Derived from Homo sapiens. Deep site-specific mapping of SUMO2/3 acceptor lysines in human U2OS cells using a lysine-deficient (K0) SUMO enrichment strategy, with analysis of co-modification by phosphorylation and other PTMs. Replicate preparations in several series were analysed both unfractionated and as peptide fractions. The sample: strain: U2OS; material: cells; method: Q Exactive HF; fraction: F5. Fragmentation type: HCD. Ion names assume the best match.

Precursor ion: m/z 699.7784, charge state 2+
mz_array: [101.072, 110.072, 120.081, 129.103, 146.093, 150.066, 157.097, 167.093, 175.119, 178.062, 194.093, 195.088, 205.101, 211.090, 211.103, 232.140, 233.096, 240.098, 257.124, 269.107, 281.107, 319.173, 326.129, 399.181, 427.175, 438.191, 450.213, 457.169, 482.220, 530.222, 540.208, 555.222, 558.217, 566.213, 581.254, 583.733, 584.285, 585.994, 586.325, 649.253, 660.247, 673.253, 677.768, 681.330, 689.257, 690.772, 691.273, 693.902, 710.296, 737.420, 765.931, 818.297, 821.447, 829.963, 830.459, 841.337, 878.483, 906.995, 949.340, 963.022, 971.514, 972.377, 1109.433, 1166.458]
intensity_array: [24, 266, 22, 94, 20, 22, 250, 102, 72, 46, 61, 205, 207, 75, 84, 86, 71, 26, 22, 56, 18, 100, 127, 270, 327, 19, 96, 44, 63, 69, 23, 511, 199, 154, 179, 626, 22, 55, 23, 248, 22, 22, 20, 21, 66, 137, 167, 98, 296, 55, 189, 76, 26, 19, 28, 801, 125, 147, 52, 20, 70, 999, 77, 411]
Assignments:
immonium H	110.072
int. GH-CO	167.093
y1	175.119
int. GH	195.088
a2	205.101
b2	233.096
int. HM	269.107
y3	319.173
int. MGH	326.129
a4	399.181
b4	427.175
y4	450.213
int. MGHM	457.169
a5	530.222
b5-H2O	540.208
y9^2	555.222
b5	558.217
y5	581.254
y10^2	583.733
y11^2	649.253
b6	689.257
precursor-H2O^2	690.772
precursor-H2O^2 iso1	691.273
y6	710.296
b7	818.297
y7	841.337
b8	949.340
y8	972.377
y9	1109.433
y10	1166.458
Assignment: TMGHMMEMMGSR
Confidence: 0.99
Could also be: none
PTMs: none | Precursor error: +2.9 ppm | Matched intensity: 77% | Backbone bonds with an ion: 10 of 11